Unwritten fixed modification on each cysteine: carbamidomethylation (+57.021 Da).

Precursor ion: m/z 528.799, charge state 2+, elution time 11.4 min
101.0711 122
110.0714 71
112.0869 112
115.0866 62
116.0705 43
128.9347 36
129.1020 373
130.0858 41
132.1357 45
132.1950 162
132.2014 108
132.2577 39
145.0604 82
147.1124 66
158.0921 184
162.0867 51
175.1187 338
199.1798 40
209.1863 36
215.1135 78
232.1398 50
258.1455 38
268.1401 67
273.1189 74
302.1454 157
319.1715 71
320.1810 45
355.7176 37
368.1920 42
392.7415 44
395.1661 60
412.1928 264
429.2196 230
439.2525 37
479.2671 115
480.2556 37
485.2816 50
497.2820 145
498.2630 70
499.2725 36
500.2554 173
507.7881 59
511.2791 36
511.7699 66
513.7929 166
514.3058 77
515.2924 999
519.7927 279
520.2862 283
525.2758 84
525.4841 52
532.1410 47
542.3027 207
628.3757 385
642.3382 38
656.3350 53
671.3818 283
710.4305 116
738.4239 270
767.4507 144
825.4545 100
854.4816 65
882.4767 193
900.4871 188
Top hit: SGQRIPVSGR
Posterior probability: 99%
Next best: none
Elemental formula: C43H77N17O14 | Backbone bonds with an ion: 9 of 9 | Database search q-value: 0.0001 | Protein match: Ferredoxin-2, mitochondrial (FDX2, Q6P4F2) | Position in protein: 76-85 | Neutral mass: 1055.583 Da | Stretches of unproven order: none
Fragment matches: 101.07 immonium Q | 112.09 immonium R-17 | 145.06 b2 | 158.09 y1-17 | 175.12 y1 | 215.11 y2-17 | 232.14 y2 | 273.12 b3 | 302.15 y3-17 | 319.17 y3 | 320.18 b6^2+ | 392.74 y7^2+ | 412.19 b4-17 | 429.22 b4 | 485.28 y9^2+ | 497.28 y5-18 | 498.26 y5-17 | 514.31 a5 | 515.29 y5 | 519.79 p-18^2+ | 520.29 p-17^2+ | 525.28 b5-17 | 542.30 b5 | 628.38 y6 | 710.43 a7 | 738.42 b7 | 767.45 y7-17 | 825.45 b8 | 854.48 a9 | 882.48 b9

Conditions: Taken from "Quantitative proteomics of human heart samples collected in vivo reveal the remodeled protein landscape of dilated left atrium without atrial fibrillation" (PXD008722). Sampled organism(s): Homo sapiens. The sample: material: right atrium biopsy; clinical group: mitral valve regurgitation; fraction: 12. Proteolytic enzyme: trypsin. Fragmentation: HCD; instrument: Q Exactive.